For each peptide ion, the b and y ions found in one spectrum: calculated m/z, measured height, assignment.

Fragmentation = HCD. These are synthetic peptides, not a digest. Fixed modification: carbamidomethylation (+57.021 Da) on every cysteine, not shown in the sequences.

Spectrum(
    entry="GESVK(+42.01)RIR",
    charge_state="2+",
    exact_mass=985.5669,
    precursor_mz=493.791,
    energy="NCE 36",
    mass=[400.759, 175.119, 187.071, 699.378, 274.103, 288.203, 800.510, 357.243, 465.280, 812.462, 614.410, 307.708, 444.304, 713.478, 373.172],
    intensity=[999, 589, 579, 300, 280, 200, 90, 80, 80, 70, 50, 40, 30, 20, 10],
    assignment=["y6++", "y1", "b2", "b6", "b3", "y2", "y6", "y5++", "y7++", "b7", "y4", "y4++", "y3", "y5", "b4"]
)

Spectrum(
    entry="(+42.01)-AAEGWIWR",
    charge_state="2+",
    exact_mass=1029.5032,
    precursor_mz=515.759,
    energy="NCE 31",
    mass=[717.383, 474.282, 185.092, 361.198, 846.426, 175.119, 660.362, 371.156, 314.135, 917.463, 557.235, 459.235],
    intensity=[999, 320, 310, 310, 270, 210, 200, 180, 140, 100, 50, 30],
    assignment=["y5", "y3", "b2", "y2", "y6", "y1", "y4", "b4", "b3", "y7", "b5", "y7++"]
)

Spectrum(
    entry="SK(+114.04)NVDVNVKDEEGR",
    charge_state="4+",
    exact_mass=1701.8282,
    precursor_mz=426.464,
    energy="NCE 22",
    mass=[580.781, 473.733, 523.267, 444.220, 658.315, 605.253, 416.712, 630.315, 367.177, 330.177, 733.348, 329.661, 687.336, 232.140, 543.289, 349.181, 420.546, 361.183, 490.226, 272.148, 458.560, 539.273, 832.416, 316.158],
    intensity=[999, 549, 430, 230, 190, 130, 120, 110, 100, 90, 90, 80, 80, 60, 60, 40, 40, 30, 30, 20, 20, 20, 20, 10],
    assignment=["y10++", "y8++", "y9++", "b3", "b5", "y5", "y7++", "y11++", "y6++", "b2", "y6", "b5++", "y12++", "y2", "b4", "y9+++", "y11+++", "y3", "y4", "b4++", "y12+++", "y13+++", "y7", "y8+++"]
)

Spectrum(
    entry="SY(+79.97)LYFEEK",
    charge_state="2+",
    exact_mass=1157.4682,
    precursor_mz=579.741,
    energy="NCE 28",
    mass=[331.069, 828.414, 715.330, 444.153, 552.266, 276.155, 1071.443, 147.113, 405.198, 607.216, 754.285],
    intensity=[999, 789, 589, 460, 420, 200, 150, 140, 130, 90, 20],
    assignment=["b2", "y6", "y5", "b3", "y4", "y2", "y7", "y1", "y3", "b4", "b5"]
)

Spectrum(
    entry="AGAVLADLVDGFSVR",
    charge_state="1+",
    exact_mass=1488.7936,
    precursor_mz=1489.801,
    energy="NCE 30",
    mass=[565.309, 892.489, 175.119, 711.404, 1007.516, 598.320, 680.336, 810.472, 274.187, 779.405, 1129.589, 1361.742],
    intensity=[999, 410, 60, 30, 30, 20, 20, 20, 10, 10, 10, 10],
    assignment=["y5", "y8", "y1", "b8", "y9", "b7", "y6", "b9", "y2", "y7", "b12", "y13"]
)

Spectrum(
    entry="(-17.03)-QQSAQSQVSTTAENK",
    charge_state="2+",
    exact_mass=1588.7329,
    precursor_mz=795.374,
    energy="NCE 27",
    mass=[750.363, 1064.522, 849.431, 398.167, 840.385, 327.130, 526.226, 977.490, 261.156, 613.258, 461.235, 562.283, 663.331, 1192.580, 390.198, 741.316, 240.098, 596.794, 147.113, 927.417, 675.828, 1263.618, 632.312, 1350.650],
    intensity=[999, 849, 549, 519, 450, 430, 380, 280, 270, 270, 250, 240, 240, 230, 190, 120, 110, 70, 60, 40, 30, 30, 20, 20],
    assignment=["y7", "y10", "y8", "b4", "b8", "b3", "b5", "y9", "y2", "b6", "y4", "y5", "y6", "y11", "y3", "b7", "b2", "y11++", "y1", "b9", "y13++", "y12", "y12++", "y13"]
)

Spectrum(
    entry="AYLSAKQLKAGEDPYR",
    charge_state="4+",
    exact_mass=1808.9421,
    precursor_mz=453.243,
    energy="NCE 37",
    mass=[435.235, 807.363, 736.326, 175.119, 935.458, 1048.542, 235.108, 338.182, 550.262, 731.886, 652.852, 1176.601, 218.121, 488.260, 468.233, 679.305, 688.370, 588.804],
    intensity=[999, 320, 210, 200, 150, 120, 90, 90, 80, 70, 50, 50, 40, 40, 30, 30, 30, 20],
    assignment=["y3", "y7", "y6", "y1", "y8", "y9", "b2", "y2", "y4", "y13++", "y11++", "y10", "y3++", "y13+++", "y8++", "y5", "y12++", "y10++"]
)

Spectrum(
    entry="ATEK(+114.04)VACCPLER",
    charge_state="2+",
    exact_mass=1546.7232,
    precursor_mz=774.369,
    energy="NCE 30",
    mass=[905.397, 1004.465, 834.360, 514.298, 674.329, 623.805, 643.341, 544.273, 1246.603, 175.119, 714.378, 304.162, 688.326, 738.850, 874.409, 1375.646, 173.092, 1034.439, 1244.576],
    intensity=[999, 589, 360, 180, 160, 140, 100, 90, 80, 70, 50, 40, 40, 30, 30, 30, 20, 20, 10],
    assignment=["y7", "y8", "y6", "y4", "y5", "y9++", "b5", "b4", "y9", "y1", "b6", "y2", "y10++", "y11++", "b7", "y10", "b2", "b8", "b10"]
)

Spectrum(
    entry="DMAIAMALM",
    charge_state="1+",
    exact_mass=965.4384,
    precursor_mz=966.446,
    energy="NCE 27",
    mass=[704.311, 502.233, 318.112, 633.273, 431.196, 247.075, 817.395, 263.142, 465.220, 334.180, 536.257, 150.058],
    intensity=[999, 969, 879, 709, 629, 150, 120, 110, 70, 40, 30, 20],
    assignment=["b7", "b5", "b3", "b6", "b4", "b2", "b8", "y2", "y4", "y3", "y5", "y1"]
)

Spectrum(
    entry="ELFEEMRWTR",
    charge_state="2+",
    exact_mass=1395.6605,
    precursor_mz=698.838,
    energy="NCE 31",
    mass=[634.316, 175.119, 375.197, 243.134, 439.719, 1222.556, 462.246, 577.774, 276.167, 935.429, 749.388, 1121.508, 1154.541, 390.202, 1007.473],
    intensity=[999, 851, 716, 635, 554, 364, 324, 216, 149, 135, 81, 67, 67, 54, 54],
    assignment=["y9++", "y1", "y5++", "b2", "y6++", "b9", "y3", "y8++", "y2", "b7", "y5", "b8", "y8", "b3", "y7"]
)

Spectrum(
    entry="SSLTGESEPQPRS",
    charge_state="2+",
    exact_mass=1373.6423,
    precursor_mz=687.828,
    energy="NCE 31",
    mass=[584.315, 986.454, 800.390, 1087.501, 359.204, 713.358, 389.203, 929.432, 288.155, 175.071, 544.254, 888.395, 575.267, 487.262, 446.225],
    intensity=[999, 889, 649, 579, 370, 240, 230, 220, 110, 100, 80, 80, 70, 50, 30],
    assignment=["y5", "y9", "y7", "y10", "y3", "y6", "b4", "y8", "b3", "b2", "y10++", "b9", "b6", "y4", "b5"]
)

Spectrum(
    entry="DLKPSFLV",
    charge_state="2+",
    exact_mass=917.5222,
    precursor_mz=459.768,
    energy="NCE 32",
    mass=[688.366, 118.086, 801.451, 231.170, 690.419, 541.298, 229.118, 357.213, 562.324],
    intensity=[999, 729, 250, 220, 200, 120, 80, 60, 40],
    assignment=["b6", "y1", "b7", "y2", "y6", "b5", "b2", "b3", "y5"]
)

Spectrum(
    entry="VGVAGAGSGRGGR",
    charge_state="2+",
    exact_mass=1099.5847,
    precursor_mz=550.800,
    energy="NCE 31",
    mass=[423.220, 256.166, 501.265, 774.397, 845.434, 944.502, 472.755, 646.338, 175.119, 289.162, 926.480, 387.702, 327.203, 157.097, 812.437, 323.673, 384.224, 717.375],
    intensity=[999, 799, 789, 719, 619, 589, 549, 490, 460, 370, 350, 300, 280, 210, 180, 140, 140, 140],
    assignment=["y10++", "b3", "y12++", "y9", "y10", "y11", "y11++", "y7", "y1", "y3", "b12", "y9++", "b4", "b2", "b10", "y7++", "b5", "y8"]
)